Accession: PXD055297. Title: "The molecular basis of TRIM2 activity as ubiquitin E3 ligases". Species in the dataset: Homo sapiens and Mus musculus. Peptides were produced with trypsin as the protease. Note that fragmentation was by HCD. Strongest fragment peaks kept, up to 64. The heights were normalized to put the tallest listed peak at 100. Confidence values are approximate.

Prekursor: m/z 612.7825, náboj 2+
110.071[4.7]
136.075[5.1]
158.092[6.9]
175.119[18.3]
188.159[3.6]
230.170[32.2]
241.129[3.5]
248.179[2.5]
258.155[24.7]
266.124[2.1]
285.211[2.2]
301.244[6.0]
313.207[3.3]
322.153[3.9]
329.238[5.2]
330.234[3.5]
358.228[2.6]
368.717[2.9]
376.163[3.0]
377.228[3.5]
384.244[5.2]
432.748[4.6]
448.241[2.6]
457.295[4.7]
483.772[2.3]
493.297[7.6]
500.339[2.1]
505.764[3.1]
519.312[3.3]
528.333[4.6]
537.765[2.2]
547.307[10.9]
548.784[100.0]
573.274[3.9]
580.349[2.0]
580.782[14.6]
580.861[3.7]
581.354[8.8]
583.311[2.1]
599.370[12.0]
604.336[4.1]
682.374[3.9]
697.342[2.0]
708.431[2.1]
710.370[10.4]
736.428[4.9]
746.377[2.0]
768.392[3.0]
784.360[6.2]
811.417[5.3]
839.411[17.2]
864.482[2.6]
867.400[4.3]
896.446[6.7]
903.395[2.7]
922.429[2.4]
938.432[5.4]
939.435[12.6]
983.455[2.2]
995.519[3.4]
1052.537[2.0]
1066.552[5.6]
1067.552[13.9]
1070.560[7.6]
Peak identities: 136.08 = imm Y, 158.09 = y(1)-NH3, 175.12 = y(1), 230.17 = cleaved tag, 258.16 = y(2)-CH4SO, 322.15 = y(2), 384.24 = b(2)-CH4SO, 448.24 = b(2), 547.31 = b(3)-CH4SO, 580.78 = prec-CH4SO²⁺, 583.31 = a(3), 710.37 = b(4)-CH4SO, 784.36 = y(6)-CH4SO, 839.41 = b(5)-CH4SO, 903.40 = b(5)
Top hit: (tmt)-M(ox)AYYEM(ox)R
Estimated confidence: very likely
Modified residues: a TMT 6/10/11-plex tag on the N-terminus, oxidation on M1 and oxidation on M6
Formula: C50[13C]4H82N11[15N]O16S2
Share of listed intensity explained: 34%
Residues the ladder does not order: M1-A2, Y3-E5